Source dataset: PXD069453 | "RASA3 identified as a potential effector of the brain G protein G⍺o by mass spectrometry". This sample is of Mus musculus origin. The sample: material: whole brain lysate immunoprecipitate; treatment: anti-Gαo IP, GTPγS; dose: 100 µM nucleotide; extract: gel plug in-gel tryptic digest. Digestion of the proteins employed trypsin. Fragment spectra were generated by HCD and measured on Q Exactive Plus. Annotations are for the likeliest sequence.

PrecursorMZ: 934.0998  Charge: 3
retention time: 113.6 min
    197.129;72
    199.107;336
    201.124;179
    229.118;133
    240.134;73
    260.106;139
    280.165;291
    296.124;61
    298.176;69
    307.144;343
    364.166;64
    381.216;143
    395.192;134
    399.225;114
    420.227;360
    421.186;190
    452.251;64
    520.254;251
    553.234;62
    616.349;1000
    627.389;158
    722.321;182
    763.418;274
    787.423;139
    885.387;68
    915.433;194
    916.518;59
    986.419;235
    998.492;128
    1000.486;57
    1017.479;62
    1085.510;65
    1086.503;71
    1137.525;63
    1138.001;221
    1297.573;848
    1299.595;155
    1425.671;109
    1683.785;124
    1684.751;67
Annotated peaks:
* 1297.573 = y12
* 307.144 = y2
* 199.107 = int. PT
* 520.254 = y5
* 986.419 = y9
* 421.186 = y4
* 722.321 = y7
* 201.124 = a2
* 260.106 = int. MQ
* 229.118 = b2
* 1683.785 = y15
* 399.225 = int. PTVT
* 1425.671 = y13
* 298.176 = a3
* 885.387 = y8
* 1085.510 = y10
* 364.166 = y3
* 1137.525 = y20++
* 1017.479 = b9
Proposed sequence: IDPTVTMMQVEEKPDVTYSDVGGC(+57.02)K picked at isotope +1 (85%); alternatively something unlisted (15%)
Mods: carbamidomethylation on C24
Molecular formula: C118H191N29O43S3
Explained intensity: 49%
From protein: 26S proteasome regulatory subunit 7 (Psmc2, P46471)
Species: Mus musculus
Neutral mass: 2799.278 Da (M+1 peak)